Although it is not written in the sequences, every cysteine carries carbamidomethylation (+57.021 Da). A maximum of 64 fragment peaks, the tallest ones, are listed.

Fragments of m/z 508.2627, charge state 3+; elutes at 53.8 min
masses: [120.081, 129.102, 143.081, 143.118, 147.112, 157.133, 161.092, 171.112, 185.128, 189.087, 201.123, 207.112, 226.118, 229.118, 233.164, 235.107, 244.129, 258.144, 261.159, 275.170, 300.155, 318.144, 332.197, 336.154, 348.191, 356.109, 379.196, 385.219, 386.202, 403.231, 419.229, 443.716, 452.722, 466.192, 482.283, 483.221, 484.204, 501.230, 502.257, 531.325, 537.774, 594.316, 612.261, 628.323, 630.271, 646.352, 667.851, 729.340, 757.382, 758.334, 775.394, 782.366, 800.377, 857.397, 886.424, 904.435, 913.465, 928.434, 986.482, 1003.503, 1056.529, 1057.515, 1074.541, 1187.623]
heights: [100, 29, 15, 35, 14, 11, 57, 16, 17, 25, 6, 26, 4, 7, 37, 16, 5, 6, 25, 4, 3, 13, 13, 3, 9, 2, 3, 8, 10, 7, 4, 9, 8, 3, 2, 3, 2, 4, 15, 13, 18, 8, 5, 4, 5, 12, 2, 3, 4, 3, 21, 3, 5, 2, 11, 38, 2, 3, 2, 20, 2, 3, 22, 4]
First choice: TSFLAVEEDKQQK - secure
PTMs: none; Theoretical neutral mass: 1521.7675 Da; Precursor error: -0.8 ppm; Backbone bonds with an ion: 11 of 12; Neutral mass: 1521.766 Da; Cleavage: one end was not made by the enzyme
Assigned peaks: imm F (120.081); y1-H2O+ (129.102); internal AV-CO (143.118); y1+ (147.112); internal LA-CO (157.133); a2+ (161.092); internal AV (171.112); internal LA (185.128); b2+ (189.087); internal VE-CO (201.123); internal SF-CO (207.112); internal VE (229.118); internal FL-CO (233.164); internal SF (235.107); internal DK (244.129); y2-NH3+ (258.144); internal FL (261.159); y2+ (275.170); internal AVE (300.155); b3-H2O+ (318.144); internal FLA (332.197); b3+ (336.154); internal SFL (348.191); y6-H2O++ (379.196); y3-H2O+ (385.219); y3-NH3+ (386.202); y3+ (403.231); internal SFLA (419.229); y7-H2O++ (443.716); y7++ (452.722); internal EDKQ (501.230); y8++ (502.257); y4+ (531.325); y9++ (537.774); y10++ (594.316); y5+ (646.352); y11++ (667.851); y6-H2O+ (757.382); y6+ (775.394); y7-H2O+ (886.424); y7+ (904.435); y8-NH3+ (986.482); y8+ (1003.503); y9-H2O+ (1056.529); y9-NH3+ (1057.515); y9+ (1074.541); y10+ (1187.623)

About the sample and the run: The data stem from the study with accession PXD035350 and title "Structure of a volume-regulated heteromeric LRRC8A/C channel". Organisms in this study: Homo sapiens and Mus musculus. The protease used was trypsin. Data acquired on Orbitrap Exploris 480.